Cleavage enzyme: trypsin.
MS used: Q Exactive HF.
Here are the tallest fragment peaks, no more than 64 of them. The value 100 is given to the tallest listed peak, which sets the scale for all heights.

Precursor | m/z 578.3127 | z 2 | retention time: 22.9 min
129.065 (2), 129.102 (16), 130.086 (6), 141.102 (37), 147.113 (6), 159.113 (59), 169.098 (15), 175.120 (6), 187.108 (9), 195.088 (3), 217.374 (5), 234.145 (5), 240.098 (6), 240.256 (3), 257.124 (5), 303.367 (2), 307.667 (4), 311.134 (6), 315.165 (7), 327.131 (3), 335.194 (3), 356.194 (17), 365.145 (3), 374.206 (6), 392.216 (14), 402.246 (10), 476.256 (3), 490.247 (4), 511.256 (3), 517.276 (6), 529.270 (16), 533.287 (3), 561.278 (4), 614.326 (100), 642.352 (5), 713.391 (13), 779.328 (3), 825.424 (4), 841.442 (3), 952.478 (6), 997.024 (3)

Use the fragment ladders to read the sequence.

Precursor m/z = 578.3127, charge = 2+, neutral mass = 1154.611 Da.

The y ladder begins at 19.018 (water plus a proton) and is read from the C-terminus:
y1 147.113: +128.095 = K
y2 234.145: +87.032 = S
y3 335.194: +101.049 = T
y4 392.216: +57.022 = G
y5 529.270: +137.054 = H
y6 642.352: +113.082 = L/I
y7 713.391: +71.039 = A
y8 841.442: +128.051 = Q
What is left from the last y ion to MH+: 314.18 = maybe K + W; order not shown

b fragments, read from the N-terminus, starting with one proton (1.007):
b2 187.108: +186.101 = maybe S + V; order not shown
b3 315.165: +128.057 = Q

Combined: <186.101>QQALHGTSK. These steps give only the mass of each gap. Read L as L or I.

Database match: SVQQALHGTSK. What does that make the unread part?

186.101 = SV (calculated 186.100)
Its calculated mass is 1154.604 Da, and the precursor gives 1154.611.

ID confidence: highly likely
Fragment annotation: a2 (159.113), internal VQQ (356.194), y1-H2O (129.102), y5 (529.270), b2-H2O (169.098), y4 (392.216), y7 (713.391), b2 (187.108), b3 (315.165), y4-H2O (374.206), y1-NH3 (130.086), y1 (147.113), y9-NH3 (952.478), y2 (234.145), internal QQ (257.124), y6 (642.352), internal HG (195.088), y5-H2O (511.256), y9-H2O++ (476.256), y8 (841.442), y3 (335.194)